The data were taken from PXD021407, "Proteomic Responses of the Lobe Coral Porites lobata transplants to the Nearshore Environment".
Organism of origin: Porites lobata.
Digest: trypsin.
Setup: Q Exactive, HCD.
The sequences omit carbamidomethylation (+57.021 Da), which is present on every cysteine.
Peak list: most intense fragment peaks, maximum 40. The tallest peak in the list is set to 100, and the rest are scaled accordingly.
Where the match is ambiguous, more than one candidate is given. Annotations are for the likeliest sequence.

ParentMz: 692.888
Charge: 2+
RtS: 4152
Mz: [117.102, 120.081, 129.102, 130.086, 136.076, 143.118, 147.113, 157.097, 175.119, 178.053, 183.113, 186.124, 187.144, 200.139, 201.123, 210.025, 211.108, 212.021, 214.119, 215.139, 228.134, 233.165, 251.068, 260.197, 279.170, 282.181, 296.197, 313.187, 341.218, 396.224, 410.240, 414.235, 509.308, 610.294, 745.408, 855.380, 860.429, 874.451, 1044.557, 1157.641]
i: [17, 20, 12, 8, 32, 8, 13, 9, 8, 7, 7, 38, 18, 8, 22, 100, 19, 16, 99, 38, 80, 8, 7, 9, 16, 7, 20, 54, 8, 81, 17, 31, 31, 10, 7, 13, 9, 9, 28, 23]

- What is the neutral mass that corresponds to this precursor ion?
  Result 1383.761 Da; calc: (m/z − 1.00728) × 2.

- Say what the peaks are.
  147.113 -> y1; 260.197 -> y2; 745.408 -> y6; 874.451 -> y7; 1044.557 -> y9; 1157.641 -> y10; 228.134 -> b2; 341.218 -> b3; 129.102 -> y1-H2O; 130.086 -> y1-NH3; 211.108 -> b2-NH3; 200.139 -> a2

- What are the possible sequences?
  VQIGLEELQDLK
Estimated probability: 0.99
Other contenders: none close

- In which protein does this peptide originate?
  Dynein heavy chain, cytoplasmic (PLOB_00008978, A0ABN8QU22), residues 1327 to 1338.